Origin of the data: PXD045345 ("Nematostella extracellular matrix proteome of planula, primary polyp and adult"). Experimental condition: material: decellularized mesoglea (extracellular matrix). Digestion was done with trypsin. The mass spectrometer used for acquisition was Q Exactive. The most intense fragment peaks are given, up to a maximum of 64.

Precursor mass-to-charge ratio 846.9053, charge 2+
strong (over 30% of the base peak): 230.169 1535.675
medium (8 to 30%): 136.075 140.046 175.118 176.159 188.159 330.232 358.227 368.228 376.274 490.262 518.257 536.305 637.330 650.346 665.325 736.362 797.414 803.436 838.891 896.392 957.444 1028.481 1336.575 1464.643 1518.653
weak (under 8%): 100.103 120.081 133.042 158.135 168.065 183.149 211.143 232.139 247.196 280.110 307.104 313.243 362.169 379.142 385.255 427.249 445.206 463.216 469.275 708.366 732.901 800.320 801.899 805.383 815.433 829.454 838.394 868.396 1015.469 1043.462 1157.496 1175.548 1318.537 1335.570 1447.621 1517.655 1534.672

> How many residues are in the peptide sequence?
It has 9 residues.

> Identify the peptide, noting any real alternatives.
[TMT6plex]-QC[Carbamidomethyl]FAC[Carbamidomethyl]FNC[Carbamidomethyl]K[TMT6plex] (0.99)

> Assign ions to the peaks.
120.081 [immonium F], 133.042 [immonium C(cam)], 230.169 [intact tag], 330.232 [a1], 358.227 [b1], 376.274 [y1], 379.142 [C[Carbamidomethyl]FA internal], 490.262 [a2], 518.257 [b2], 536.305 [y2], 637.330 [a3], 650.346 [y3], 665.325 [b3], 708.366 [a4], 736.362 [b4], 797.414 [y4], 838.394 [precursor-NH3(2+)], 868.396 [a5], 896.392 [b5], 957.444 [y5], 1015.469 [a6], 1028.481 [y6], 1043.462 [b6], 1157.496 [b7], 1175.548 [y7], 1335.570 [y8]

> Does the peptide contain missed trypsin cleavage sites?
Zero.